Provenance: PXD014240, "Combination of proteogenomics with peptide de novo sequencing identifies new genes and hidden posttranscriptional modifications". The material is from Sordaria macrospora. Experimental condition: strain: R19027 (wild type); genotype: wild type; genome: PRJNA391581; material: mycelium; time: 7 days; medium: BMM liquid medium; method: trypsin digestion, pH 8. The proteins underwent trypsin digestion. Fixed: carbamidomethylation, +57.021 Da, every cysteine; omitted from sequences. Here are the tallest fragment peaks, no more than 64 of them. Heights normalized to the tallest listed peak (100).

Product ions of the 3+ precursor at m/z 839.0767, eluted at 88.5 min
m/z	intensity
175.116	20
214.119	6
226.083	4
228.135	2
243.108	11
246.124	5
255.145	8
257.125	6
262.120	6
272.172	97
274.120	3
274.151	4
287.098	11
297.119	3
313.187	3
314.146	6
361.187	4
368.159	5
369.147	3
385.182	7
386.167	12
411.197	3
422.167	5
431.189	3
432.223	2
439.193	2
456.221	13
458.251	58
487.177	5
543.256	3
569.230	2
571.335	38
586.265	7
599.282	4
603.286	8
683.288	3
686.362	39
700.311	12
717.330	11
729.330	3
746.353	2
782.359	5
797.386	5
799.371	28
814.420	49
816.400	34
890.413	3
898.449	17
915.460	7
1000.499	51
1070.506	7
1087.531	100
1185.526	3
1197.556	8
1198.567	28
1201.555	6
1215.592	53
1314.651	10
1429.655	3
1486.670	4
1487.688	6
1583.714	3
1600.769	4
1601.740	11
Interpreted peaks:
| m/z | ion |
|---|---|
| 214.119 | NV internal |
| 228.135 | VQ internal |
| 243.108 | NQ internal |
| 246.124 | SW-28 internal |
| 255.145 | y2-17 |
| 257.125 | b3 |
| 262.120 | FN internal |
| 272.172 | y2 |
| 274.120 | SW internal |
| 287.098 | NGD internal |
| 313.187 | NVV internal |
| 314.146 | ANQ internal |
| 361.187 | FNV internal |
| 368.159 | b4-17 |
| 385.182 | b4 |
| 386.167 | VNGD internal |
| 432.223 | AFNV internal |
| 439.193 | b5-17 |
| 456.221 | b5 |
| 458.251 | y3 |
| 543.256 | WQDL internal |
| 571.335 | y4 |
| 586.265 | b6-17 |
| 603.286 | b6 |
| 686.362 | y5 |
| 700.311 | b7-17 |
| 717.330 | b7 |
| 797.386 | y6-17 |
| 799.371 | b8-17 |
| 814.420 | y6 |
| 816.400 | b8 |
| 898.449 | b9-17 |
| 915.460 | b9 |
| 1000.499 | y7 |
| 1070.506 | y8-17 |
| 1087.531 | y8 |
| 1198.567 | y9-17 |
| 1201.555 | b12 |
| 1215.592 | y9 |
| 1314.651 | y10 |
| 1583.714 | y13-17 |
Candidates:
1. AANQAFNVVNGDVQSWQDLWPR [0.99]
Calculated monoisotopic mass: 2514.2040 Da
Share of listed intensity explained: 88%
Cleavages seen: 16 of 21
Precursor neutral mass: 2514.208 Da